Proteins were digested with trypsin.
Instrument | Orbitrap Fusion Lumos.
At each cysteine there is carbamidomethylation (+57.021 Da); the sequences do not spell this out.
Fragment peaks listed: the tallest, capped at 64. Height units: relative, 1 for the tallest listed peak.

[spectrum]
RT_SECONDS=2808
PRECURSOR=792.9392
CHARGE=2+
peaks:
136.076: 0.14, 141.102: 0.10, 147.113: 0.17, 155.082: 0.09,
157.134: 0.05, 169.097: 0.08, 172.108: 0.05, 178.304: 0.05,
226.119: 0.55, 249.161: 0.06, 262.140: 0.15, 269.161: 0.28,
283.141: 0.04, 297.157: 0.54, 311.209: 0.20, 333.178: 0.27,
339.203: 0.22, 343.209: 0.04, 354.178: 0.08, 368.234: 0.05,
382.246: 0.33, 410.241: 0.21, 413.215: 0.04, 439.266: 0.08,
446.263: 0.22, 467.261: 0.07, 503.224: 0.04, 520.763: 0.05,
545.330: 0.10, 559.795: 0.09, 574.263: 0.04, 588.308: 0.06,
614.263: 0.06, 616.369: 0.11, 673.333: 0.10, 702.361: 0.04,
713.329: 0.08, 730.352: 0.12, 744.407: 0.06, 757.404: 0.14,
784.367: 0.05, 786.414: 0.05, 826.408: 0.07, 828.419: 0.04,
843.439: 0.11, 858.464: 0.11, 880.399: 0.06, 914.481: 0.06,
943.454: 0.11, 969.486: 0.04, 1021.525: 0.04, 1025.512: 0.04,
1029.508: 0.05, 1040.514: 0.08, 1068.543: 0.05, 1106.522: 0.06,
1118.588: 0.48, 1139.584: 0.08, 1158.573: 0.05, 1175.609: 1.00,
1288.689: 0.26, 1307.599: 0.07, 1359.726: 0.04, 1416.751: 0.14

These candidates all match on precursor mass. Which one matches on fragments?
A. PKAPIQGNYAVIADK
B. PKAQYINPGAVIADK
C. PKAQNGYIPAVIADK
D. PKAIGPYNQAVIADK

Option D. b and y ions with a match: 9 for A, 10 for B, 9 for C and 15 for D.

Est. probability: 0.99
Ions assigned:
1175.609  y11
1118.588  y10
333.178  y3
1288.689  y12
446.263  y4
339.203  int AIGP
147.113  y1
262.140  y2
136.076  Imm-Y
616.369  y6
858.464  y8
545.330  y5
673.333  int PYNQAV
559.795  y10^2
588.308  y11^2
744.407  y14^2
1158.573  y11-17
1021.525  y9
503.224  int PYNQ
413.215  int NQAV
1359.726  y13
574.263  int PYNQA